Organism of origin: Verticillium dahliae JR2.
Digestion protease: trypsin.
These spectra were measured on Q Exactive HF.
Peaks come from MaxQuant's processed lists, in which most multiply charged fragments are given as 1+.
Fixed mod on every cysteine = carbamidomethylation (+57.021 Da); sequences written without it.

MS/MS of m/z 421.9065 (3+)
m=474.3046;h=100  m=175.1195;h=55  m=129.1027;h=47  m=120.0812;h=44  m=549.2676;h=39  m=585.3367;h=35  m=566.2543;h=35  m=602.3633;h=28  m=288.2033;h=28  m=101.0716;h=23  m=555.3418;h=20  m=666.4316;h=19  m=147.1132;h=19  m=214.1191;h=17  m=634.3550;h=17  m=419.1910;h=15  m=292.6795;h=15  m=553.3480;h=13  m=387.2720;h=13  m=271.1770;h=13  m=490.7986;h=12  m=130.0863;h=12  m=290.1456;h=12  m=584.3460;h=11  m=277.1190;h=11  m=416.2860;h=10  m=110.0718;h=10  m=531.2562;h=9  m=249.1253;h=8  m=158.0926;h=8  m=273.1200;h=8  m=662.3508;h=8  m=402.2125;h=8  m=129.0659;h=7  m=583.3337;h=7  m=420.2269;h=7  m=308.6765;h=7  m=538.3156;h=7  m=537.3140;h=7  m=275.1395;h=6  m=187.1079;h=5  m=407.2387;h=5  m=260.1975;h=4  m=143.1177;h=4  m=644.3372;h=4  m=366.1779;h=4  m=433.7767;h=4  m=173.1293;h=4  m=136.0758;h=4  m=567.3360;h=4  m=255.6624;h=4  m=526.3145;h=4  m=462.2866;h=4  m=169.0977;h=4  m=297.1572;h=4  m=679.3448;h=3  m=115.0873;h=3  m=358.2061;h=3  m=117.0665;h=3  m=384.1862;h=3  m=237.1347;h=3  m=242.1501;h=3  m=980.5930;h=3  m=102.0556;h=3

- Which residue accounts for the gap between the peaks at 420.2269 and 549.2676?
  Delta = 129.0407; match: glutamate (E) (residue mass 129.0426).

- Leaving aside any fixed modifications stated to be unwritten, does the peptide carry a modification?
  No, nothing to report.

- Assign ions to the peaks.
  175.1195 -> y1, 288.2033 -> y2, 387.2720 -> y3, 474.3046 -> y4, 602.3633 -> y5, 420.2269 -> b4, 549.2676 -> b5, 275.1395 -> b5²⁺, 662.3508 -> b6, 158.0926 -> y1-NH3, 271.1770 -> y2-NH3, 585.3367 -> y5-NH3, 292.6795 -> y5-H2O²⁺, 402.2125 -> b4-H2O, 531.2562 -> b5-H2O, 644.3372 -> b6-H2O, 117.0665 -> a2, 634.3550 -> a6, 169.0977 -> SV-H2O internal, 187.1079 -> SV internal, 242.1501 -> IQ internal, 249.1253 -> FE-CO internal, 277.1190 -> FE internal, 101.0716 -> Imm-Q, 102.0556 -> Imm-E, 120.0812 -> Imm-F

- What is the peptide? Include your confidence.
  GSKFEIQSVLR [very strong, 99%]

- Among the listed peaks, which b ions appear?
  b4, b5 and b6.

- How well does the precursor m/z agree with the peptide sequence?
  m/z calculated: 421.9067. Resulting error: -0.5 ppm.

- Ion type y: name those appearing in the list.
  y1, y2, y3, y4 and y5.

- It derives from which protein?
  J domain-containing protein (VDGE_06009, A0A444RZL8), residues 431 to 441 (not unique: other genes encoding it, 1).